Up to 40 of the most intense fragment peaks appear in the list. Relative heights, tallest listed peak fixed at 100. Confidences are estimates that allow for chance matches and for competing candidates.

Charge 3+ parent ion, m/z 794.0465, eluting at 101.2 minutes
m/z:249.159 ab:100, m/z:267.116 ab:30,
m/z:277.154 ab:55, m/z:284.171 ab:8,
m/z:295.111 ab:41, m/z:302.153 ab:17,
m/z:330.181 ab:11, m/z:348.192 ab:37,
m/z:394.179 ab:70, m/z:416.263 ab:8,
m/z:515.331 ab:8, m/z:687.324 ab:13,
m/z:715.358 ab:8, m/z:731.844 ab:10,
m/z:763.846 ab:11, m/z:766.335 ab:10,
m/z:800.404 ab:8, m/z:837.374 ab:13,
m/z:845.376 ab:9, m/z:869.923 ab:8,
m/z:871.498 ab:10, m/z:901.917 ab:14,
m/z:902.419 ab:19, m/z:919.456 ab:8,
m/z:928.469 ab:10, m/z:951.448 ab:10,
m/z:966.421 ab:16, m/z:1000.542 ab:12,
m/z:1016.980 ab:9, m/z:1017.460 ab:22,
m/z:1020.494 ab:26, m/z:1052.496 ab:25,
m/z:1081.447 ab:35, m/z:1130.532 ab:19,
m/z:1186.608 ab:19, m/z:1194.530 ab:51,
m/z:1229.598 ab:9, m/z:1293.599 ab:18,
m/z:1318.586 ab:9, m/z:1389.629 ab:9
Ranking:
1) YLAMVLYHAGDM[Oxidation]AGAIM[Oxidation]QQHK | secure, 99%
Mods: oxidation on M12 and oxidation on M17
Molecular formula: C104H162N28O30S3
Monoisotopic mass: 2379.1174 Da
Cleavages seen: 12 of 20
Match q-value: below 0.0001
Residues whose order the peaks leave open: Y1-L2, G10-A13, G14-A15, M17-Q19, H20-K21
Explained peaks:
m/z:249.159 ab:100 ann:a(2), m/z:267.116 ab:30 ann:?,
m/z:277.154 ab:55 ann:b(2), m/z:284.171 ab:8 ann:y(2),
m/z:295.111 ab:41 ann:?, m/z:302.153 ab:17 ann:int. AMV,
m/z:330.181 ab:11 ann:b(3)-H2O, m/z:348.192 ab:37 ann:b(3),
m/z:394.179 ab:70 ann:?, m/z:416.263 ab:8 ann:?,
m/z:515.331 ab:8 ann:?, m/z:687.324 ab:13 ann:y(5),
m/z:715.358 ab:8 ann:?, m/z:731.844 ab:10 ann:y(14)-CH4SO++,
m/z:763.846 ab:11 ann:y(14)++, m/z:766.335 ab:10 ann:?,
m/z:800.404 ab:8 ann:y(6), m/z:837.374 ab:13 ann:?,
m/z:845.376 ab:9 ann:y(15)++, m/z:869.923 ab:8 ann:y(16)-CH4SO++,
m/z:871.498 ab:10 ann:?, m/z:901.917 ab:14 ann:y(16)++,
m/z:902.419 ab:19 ann:y(16)++ iso1, m/z:919.456 ab:8 ann:y(17)-CH4SO++,
m/z:928.469 ab:10 ann:y(8), m/z:951.448 ab:10 ann:y(17)++,
m/z:966.421 ab:16 ann:?, m/z:1000.542 ab:12 ann:?,
m/z:1016.980 ab:9 ann:y(18)++, m/z:1017.460 ab:22 ann:?,
m/z:1020.494 ab:26 ann:y(19)-CH4SO++, m/z:1052.496 ab:25 ann:y(19)++,
m/z:1081.447 ab:35 ann:?, m/z:1130.532 ab:19 ann:?,
m/z:1186.608 ab:19 ann:?, m/z:1194.530 ab:51 ann:?,
m/z:1229.598 ab:9 ann:?, m/z:1293.599 ab:18 ann:?,
m/z:1318.586 ab:9 ann:y(12), m/z:1389.629 ab:9 ann:y(13)

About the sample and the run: In terms of species, the sample is from Arabidopsis thaliana. The study asks which proteins are near the Arabidopsis FRIENDLY (FMT) protein during translation, using TurboID proximity labelling. Seedlings expressing Turbo-FMT or the Turbo-YFP control were labelled with biotin, with or without prior cycloheximide to block translation. Biotinylated proteins were purified and identified by LC-MS/MS. The sample: material: seedlings; time: 8 days growth, 6 h biotin labelling; medium: liquid medium; extract: streptavidin-purified biotinylated proteins, on-bead trypsin digest. Enzyme: trypsin. Spectra from Q Exactive Plus.